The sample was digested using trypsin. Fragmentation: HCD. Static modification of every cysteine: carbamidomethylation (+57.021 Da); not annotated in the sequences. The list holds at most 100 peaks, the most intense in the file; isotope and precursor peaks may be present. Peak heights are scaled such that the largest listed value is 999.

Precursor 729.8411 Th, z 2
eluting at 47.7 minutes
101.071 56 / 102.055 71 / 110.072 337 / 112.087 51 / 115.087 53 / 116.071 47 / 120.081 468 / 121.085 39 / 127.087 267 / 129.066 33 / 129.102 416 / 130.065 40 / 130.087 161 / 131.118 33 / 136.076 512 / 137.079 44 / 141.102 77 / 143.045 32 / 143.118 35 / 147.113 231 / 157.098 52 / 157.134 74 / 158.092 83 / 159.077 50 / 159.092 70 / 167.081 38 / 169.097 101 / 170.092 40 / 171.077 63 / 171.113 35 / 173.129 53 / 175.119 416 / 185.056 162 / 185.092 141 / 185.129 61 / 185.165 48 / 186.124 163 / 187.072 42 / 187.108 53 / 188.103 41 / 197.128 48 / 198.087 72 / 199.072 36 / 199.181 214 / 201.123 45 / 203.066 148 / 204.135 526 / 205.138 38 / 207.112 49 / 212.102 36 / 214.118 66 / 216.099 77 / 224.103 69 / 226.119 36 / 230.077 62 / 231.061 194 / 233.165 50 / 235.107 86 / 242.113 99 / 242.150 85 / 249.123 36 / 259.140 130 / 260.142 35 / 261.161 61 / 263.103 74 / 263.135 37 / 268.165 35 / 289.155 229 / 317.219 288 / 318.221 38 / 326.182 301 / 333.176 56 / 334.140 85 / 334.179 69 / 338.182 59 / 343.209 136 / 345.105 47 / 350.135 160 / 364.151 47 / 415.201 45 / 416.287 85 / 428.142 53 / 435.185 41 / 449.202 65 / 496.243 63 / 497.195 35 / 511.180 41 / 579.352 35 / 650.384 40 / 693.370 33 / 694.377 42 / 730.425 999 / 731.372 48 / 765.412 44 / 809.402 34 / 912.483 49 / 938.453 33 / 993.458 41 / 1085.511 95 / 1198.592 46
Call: DDNTTFDAYVIGK
Assignment confidence: firm, 99%
Modifications: none
Molecular formula: C64H95N15O24
Monoisotopic mass: 1457.6674 Da
Precursor mass error: +0.1 ppm
Explained intensity: 39%
Bonds covered: 10 of 12
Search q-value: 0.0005
Measured neutral mass: 1457.668 Da
Fragment assignments:
147.113: y(1) +K
204.135: y(2) +G
317.219: y(3) +I
416.287: y(4) +V
579.352: y(5) +Y
650.384: y(6) +A
765.412: y(7) +D
912.483: y(8) +F
231.061: b(2) +DD
345.105: b(3) +N
129.102: y(1)-H2O
130.087: y(1)-NH3
186.124: y(2)-H2O
187.108: y(2)-NH3
428.142: b(4)-H2O
203.066: a(2)
334.140: int(FDA)
334.179: int(AYV)
350.135: int(DAY)
364.151: int(TFD)
435.185: int(TFDA)
449.202: int(DAYV)
120.081: imm. F
136.076: imm. Y
121.085: imm. F+i
137.079: imm. Y+i
205.138: y(2)+i
318.221: y(3)+i